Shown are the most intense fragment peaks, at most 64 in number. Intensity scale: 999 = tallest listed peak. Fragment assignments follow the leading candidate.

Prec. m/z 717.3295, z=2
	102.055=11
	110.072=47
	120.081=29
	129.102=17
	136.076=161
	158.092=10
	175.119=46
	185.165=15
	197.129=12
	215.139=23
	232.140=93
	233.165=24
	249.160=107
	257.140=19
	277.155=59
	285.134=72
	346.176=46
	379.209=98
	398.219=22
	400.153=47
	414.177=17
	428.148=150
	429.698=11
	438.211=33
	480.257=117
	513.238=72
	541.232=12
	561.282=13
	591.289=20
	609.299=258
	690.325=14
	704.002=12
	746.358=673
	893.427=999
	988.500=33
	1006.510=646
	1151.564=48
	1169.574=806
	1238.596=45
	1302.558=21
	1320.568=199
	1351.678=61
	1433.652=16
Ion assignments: 102.055 is immonium E; 110.072 is immonium H; 120.081 is immonium F; 136.076 is immonium Y; 158.092 is y1-NH3; 175.119 is y1; 232.140 is y2; 249.160 is int. YI-CO; 257.140 is int. FH-CO; 277.155 is int. YI; 285.134 is int. FH; 379.209 is y3; 398.219 is int. IFH; 400.153 is a3; 414.177 is int. FHE; 428.148 is b3; 438.211 is y7-H2O²⁺; 480.257 is y4; 513.238 is a4; 541.232 is b4; 561.282 is int. YIFH; 591.289 is y5-H2O; 609.299 is y5; 746.358 is y6; 893.427 is y7; 988.500 is y8-H2O; 1006.510 is y8; 1151.564 is y9-H2O; 1169.574 is y9; 1302.558 is y10-H2O; 1320.568 is y10; 1433.652 is parent
Peptide call: IC(triox)YIFHETFGR (strong, 90%)
Mods: trioxidation on C2 | Cleavages seen: 10 of 10 | From protein: Dynamin-1-like protein (DNM1L, O00429) | Protein's organism: Homo sapiens | Measured neutral mass: 1432.644 Da

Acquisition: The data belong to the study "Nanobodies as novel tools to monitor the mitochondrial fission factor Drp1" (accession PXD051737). The biological material was derived from Homo sapiens. Sample conditions: strain: HEK293; material: cell lysate pull-down (bound fraction); extract: nanotrap immunoprecipitation. Proteins were subjected to digestion with trypsin. The experiment used Q Exactive HF as its mass spectrometer. Processing: isotope clusters collapsed and converted to charge 1; other peaks left as measured.